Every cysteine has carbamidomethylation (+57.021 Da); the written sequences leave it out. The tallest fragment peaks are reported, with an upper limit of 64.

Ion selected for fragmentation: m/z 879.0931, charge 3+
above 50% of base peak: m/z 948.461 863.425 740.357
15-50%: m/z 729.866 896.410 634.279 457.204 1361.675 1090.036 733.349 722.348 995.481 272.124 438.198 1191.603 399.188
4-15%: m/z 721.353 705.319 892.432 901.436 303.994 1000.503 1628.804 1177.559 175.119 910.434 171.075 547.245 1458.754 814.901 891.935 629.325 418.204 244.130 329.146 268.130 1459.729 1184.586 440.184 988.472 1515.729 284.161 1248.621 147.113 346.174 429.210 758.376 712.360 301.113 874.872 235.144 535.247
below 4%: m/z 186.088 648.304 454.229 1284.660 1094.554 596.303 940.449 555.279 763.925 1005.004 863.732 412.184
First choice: DGVGQP[Oxidation]GLP[Oxidation]GPP[Oxidation]GPP[Oxidation]GPVVYVSEQDR, leaning, 70%
Precursor neutral mass: 2634.257 Da
Peak labels: 948.461 y18^2, 863.425 y16^2, 740.357 b8, 729.866 y13^2, 896.410 y7, 634.279 y5, 457.204 b5, 1361.675 y12, 1090.036 y21^2, 733.349 y6, 722.348 b8-H2O, 995.481 y8, 272.124 b3, 438.198 internal P[Oxidation]GPP[Oxidation]G, 1191.603 y10, 721.353 y13-NH3^2, 892.432 y17^2 13C, 1628.804 y15, 1177.559 b13, 175.119 y1, 910.434 b10, 171.075 internal P[Oxidation]G, 547.245 y4, 814.901 y15^2, 891.935 y17^2, 629.325 internal P[Oxidation]GPVVY, 418.204 y3, 244.130 a3, 329.146 b4, 268.130 internal P[Oxidation]GP, 284.161 internal P[Oxidation]GL, 1248.621 y11, 429.210 a5, 758.376 y14^2, 712.360 a8, 186.088 internal GQ, 454.229 internal P[Oxidation]GLP[Oxidation]G, 1094.554 y9, 596.303 y10^2, 1005.004 y19^2

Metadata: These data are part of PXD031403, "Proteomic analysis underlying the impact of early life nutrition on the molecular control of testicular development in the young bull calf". The sample was sourced from Bos taurus. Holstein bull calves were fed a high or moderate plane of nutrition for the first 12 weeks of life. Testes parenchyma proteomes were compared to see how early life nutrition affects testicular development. Conditions of this sample: material: testes parenchyma. The protein sample was treated with trypsin for digestion. Instrument: Q Exactive, HCD.